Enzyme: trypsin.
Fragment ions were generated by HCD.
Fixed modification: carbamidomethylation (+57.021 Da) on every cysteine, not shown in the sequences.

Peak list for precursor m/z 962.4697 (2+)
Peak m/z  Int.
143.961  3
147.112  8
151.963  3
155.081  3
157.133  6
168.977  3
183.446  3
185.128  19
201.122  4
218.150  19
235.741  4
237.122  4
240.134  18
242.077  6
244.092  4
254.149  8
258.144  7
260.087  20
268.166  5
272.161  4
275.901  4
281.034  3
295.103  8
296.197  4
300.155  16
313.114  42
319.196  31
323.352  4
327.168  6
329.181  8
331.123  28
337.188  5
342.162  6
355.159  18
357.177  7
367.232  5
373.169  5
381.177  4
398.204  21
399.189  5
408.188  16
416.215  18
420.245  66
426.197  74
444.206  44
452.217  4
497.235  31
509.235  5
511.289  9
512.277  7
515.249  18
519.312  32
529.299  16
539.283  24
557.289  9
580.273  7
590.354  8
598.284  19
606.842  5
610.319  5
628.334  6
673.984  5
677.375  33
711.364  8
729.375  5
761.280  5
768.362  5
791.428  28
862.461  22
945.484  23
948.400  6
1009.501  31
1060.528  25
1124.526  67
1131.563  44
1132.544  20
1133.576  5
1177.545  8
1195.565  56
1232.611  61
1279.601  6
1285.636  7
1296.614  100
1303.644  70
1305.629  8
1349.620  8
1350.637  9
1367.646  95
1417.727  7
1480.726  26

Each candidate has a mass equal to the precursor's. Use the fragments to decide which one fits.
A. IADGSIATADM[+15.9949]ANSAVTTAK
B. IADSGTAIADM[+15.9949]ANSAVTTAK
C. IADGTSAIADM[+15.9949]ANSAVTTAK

Answer: A
Per candidate, the matched b and y ions number 23 for A, 18 for B and 17 for C.

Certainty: near certain
Ions assigned:
147.11 y_1
218.15 y_2
319.20 y_3
420.25 y_4
519.31 y_5
590.35 y_6
677.38 y_7
791.43 y_8
862.46 y_9
1009.50 y_10
1124.53 y_11
1195.57 y_12
598.28 y_12^2
1296.61 y_13
1367.65 y_14
1480.73 y_15
185.13 b_2
300.16 b_3
357.18 b_4
444.21 b_5
557.29 b_6
628.33 b_7
729.38 b_8
201.12 y_2-NH3
1060.53 y_11-CH4SO
1131.56 y_12-CH4SO
1177.55 y_12-H2O
1232.61 y_13-CH4SO
1279.60 y_13-NH3
1303.64 y_14-CH4SO
1349.62 y_14-H2O
1350.64 y_14-NH3
426.20 b_5-H2O
539.28 b_6-H2O
610.32 b_7-H2O
711.36 b_8-H2O
157.13 a_2
272.16 a_3
329.18 a_4
416.22 a_5
529.30 a_6
240.13 int GSI-H2O
242.08 int DGS-H2O
244.09 int ADG
258.14 int GSI
260.09 int DGS
331.12 int ADGS
373.17 int DGSI